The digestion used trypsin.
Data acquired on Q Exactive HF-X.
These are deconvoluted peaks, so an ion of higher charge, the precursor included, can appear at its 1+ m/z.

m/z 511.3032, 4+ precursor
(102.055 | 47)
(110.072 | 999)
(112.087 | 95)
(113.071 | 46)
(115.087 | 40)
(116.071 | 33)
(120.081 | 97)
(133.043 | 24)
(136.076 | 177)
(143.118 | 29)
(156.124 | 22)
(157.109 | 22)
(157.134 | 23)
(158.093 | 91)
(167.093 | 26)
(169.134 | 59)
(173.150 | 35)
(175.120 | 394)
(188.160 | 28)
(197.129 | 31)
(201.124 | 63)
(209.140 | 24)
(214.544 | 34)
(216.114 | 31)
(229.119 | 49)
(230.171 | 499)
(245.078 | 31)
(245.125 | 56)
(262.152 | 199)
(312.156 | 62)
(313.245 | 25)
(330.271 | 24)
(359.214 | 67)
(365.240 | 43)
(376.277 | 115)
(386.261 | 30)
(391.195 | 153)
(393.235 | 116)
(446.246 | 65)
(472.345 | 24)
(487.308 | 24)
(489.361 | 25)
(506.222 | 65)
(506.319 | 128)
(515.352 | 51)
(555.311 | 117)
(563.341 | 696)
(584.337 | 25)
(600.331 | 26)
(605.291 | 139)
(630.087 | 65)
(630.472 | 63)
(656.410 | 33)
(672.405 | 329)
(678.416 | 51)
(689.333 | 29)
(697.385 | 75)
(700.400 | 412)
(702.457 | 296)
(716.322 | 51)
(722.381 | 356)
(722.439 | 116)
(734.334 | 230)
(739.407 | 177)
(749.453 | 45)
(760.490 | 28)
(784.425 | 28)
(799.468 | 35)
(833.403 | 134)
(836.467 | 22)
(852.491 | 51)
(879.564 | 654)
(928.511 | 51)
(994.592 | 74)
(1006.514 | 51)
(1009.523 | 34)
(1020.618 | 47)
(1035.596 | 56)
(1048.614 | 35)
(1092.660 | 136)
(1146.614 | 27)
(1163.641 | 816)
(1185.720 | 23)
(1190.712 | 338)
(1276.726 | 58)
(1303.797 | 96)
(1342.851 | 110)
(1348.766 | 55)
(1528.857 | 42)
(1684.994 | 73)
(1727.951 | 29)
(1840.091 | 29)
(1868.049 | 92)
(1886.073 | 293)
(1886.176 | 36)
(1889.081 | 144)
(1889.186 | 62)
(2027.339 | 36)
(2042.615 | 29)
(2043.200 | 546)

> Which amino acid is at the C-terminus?
Residue: arginine (R).

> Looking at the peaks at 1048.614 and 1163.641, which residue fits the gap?
The residue matching the gap of 115.027 is aspartate (D), residue mass 115.027.

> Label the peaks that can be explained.
175.12	y1
879.56	y5
994.59	y6
1190.71	y8
1303.80	y9
487.31	y10^3
359.21	b1
446.25	b2
739.41	b4
852.49	b5
1048.61	b7
1163.64	b8
1276.73	b9
157.11	y1-H2O
158.09	y1-NH3
515.35	y2-NH3
678.42	y3-NH3
749.45	y4-NH3
722.38	b4-NH3
1146.61	b8-NH3
555.31	a3
1020.62	a7
169.13	internal PV-CO
197.13	internal PV
201.12	internal DI-CO
229.12	internal DI
312.16	internal PVD
102.06	immonium E
110.07	immonium H
112.09	immonium R-NH3
136.08	immonium Y
230.17	intact tag

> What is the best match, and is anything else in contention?
(+229.16)-ESHRLPVDIAYK(+229.16)R
Assignment confidence: 99%

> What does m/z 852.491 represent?
m/z 852.491 corresponds to b5, i.e. the first 5 residues (ESHRL), charge 1+.

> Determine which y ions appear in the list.
y1, y5, y6, y8, y9 and y10.